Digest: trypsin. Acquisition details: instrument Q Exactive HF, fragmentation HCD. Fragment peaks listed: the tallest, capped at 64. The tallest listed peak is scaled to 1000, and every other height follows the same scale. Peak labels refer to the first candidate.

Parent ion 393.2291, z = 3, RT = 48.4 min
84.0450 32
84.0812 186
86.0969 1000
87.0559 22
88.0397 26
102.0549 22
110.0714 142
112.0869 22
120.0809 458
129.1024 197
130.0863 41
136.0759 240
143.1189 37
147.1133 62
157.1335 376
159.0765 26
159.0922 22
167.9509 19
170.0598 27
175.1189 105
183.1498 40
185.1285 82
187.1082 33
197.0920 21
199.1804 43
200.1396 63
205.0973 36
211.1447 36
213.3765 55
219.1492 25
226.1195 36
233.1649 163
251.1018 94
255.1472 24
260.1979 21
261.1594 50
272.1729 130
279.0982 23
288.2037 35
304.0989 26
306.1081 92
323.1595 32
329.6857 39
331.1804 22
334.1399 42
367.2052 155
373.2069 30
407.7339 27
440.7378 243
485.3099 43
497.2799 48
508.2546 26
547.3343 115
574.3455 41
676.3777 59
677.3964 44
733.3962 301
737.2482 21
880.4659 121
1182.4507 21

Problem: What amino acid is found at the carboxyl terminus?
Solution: Arginine, i.e. R.

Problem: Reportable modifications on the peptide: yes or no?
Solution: No modifications to list.

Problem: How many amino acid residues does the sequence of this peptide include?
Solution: Residue count: 10.

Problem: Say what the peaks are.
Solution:
m/z 175.1189: y1
m/z 272.1729: y2
m/z 547.3343: y4
m/z 676.3777: y5
m/z 733.3962: y6
m/z 367.2052: y6++
m/z 880.4659: y7
m/z 440.7378: y7++
m/z 497.2799: y8++
m/z 185.1285: b2
m/z 255.1472: y2-NH3
m/z 329.6857: y5-H2O++
m/z 157.1335: a2
m/z 205.0973: int(FG)
m/z 233.1649: int(IF-CO)
m/z 261.1594: int(IF)
m/z 334.1399: int(FGE)
m/z 84.0450: immonium E-H2O
m/z 84.0812: immonium K-NH3
m/z 86.0969: immonium L/I
m/z 102.0549: immonium E
m/z 112.0869: immonium R-NH3
m/z 120.0809: immonium F

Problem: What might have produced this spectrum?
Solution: ALIFGEFKPR, firm

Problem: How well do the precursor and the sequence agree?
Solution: We calculate m/z 393.2291, so the error is 0.0 ppm.

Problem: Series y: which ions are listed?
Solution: y1, y2, y4, y5, y6, y7 and y8.